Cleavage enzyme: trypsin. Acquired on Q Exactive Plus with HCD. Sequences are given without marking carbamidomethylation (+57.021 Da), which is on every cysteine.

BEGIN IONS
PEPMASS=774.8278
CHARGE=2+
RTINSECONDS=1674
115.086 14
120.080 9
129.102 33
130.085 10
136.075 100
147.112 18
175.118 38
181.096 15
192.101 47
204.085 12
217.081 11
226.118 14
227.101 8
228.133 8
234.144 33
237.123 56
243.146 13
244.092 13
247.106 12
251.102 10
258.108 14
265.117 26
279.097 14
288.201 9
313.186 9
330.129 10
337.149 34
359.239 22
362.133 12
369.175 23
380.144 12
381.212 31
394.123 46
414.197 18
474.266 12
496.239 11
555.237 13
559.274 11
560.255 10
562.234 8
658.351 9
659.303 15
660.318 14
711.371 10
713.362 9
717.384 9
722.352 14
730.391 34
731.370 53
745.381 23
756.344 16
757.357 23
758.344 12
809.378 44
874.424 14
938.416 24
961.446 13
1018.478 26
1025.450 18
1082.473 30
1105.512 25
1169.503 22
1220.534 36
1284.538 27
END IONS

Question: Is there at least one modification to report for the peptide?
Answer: The answer is yes: deamidation on N3 and oxidation on M10.

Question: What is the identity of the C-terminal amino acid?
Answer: R, arginine.

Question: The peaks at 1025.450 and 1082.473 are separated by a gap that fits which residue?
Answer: The gap amounts to 57.023; the matching residue is glycine (G) at residue mass 57.021.

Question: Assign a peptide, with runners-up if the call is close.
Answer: YTN[+0.9840]SGSESTM[+15.9949]DAIR
Est. probability: 99%

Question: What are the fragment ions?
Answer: Y immonium = 136.075 | a2 = 237.123 | y7 = 809.378 | y1 = 175.118 | y12-CH4SO = 1220.534 | y10 = 1082.473 | y12 = 1284.538 | b2 = 265.117 | y10-CH4SO = 1018.478 | y11-CH4SO = 1105.512 | y8 = 938.416 | y7-CH4SO = 745.381 | y11 = 1169.503 | y3 = 359.239 | y9 = 1025.450 | y6 = 722.352 | y8-CH4SO = 874.424 | b2-H2O = 247.106 | b3 = 380.144 | b3-H2O = 362.133 | y4 = 474.266 | y6-CH4SO = 658.351 | y2 = 288.201